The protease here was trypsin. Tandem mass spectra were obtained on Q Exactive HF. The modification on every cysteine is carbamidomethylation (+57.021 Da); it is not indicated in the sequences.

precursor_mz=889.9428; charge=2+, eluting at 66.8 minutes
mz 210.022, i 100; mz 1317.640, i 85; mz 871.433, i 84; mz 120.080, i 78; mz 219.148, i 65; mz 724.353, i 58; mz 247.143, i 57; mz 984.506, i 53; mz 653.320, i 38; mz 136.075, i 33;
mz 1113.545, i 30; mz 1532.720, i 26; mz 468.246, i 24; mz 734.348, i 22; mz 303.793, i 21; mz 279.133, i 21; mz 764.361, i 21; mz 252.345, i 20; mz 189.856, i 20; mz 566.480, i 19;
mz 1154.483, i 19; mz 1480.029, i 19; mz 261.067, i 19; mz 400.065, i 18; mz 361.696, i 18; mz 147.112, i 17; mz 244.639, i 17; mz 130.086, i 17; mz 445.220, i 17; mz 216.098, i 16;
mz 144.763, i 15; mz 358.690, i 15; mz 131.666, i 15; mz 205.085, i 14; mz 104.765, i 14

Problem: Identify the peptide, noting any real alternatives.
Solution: FVSQGFELFAGQSFSK
Estimated confidence: firm

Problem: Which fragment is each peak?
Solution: 120.080 -> imm F, 130.086 -> y1-NH3, 147.112 -> y1, 216.098 -> SQ internal, 219.148 -> a2, 247.143 -> b2, 468.246 -> y4, 653.320 -> y6, 724.353 -> y7, 871.433 -> y8, 984.506 -> y9, 1113.545 -> y10, 1317.640 -> y12, 1532.720 -> y14

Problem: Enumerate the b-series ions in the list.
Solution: b2.

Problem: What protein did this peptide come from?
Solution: Aspartate aminotransferase (LOC116291719, A0A6P8HQA5, Actinia tenebrosa), residues 244 to 259.

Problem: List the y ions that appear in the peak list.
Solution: y1, y4, y6, y7, y8, y9, y10, y12 and y14.